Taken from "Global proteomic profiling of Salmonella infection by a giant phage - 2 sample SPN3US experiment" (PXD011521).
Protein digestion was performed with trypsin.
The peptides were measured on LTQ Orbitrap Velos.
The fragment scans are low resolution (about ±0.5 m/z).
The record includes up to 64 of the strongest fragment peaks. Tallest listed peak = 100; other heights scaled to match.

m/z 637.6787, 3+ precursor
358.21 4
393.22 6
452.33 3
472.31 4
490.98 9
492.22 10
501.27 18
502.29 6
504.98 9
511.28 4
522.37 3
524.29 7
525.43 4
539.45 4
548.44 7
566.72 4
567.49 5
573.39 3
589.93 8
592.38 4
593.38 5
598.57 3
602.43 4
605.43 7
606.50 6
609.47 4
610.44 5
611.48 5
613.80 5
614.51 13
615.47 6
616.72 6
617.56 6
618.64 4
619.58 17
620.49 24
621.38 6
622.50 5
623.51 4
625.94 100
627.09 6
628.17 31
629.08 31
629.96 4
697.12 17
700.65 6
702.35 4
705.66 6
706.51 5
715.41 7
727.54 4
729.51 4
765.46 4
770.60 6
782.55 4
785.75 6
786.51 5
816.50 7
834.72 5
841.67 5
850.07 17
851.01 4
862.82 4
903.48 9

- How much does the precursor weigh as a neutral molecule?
  First m/z − 1.00728, then × 3: 1910.014 Da.

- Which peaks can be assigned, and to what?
  501.27 is y4; 502.29 is y4 M+1; 504.98 is b9²⁺; 511.28 is b5; 614.51 is y5; 615.47 is y5 M+1; 697.12 is b13-H2O²⁺; 715.41 is y6; 816.50 is y7; 850.07 is y15²⁺; 903.48 is y8

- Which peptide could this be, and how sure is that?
  LVQAVFHNVSTTIEQPK
Reliability: very high, 99%
Other candidates: none in contention

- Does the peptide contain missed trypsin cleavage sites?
  Zero missed sites.

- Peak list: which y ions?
  y4, y5, y6, y7, y8 and y15.

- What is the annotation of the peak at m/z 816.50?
  m/z 816.50: y7, the last 7 residues (TTIEQPK), charge 1+.

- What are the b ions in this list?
  b5 and b9.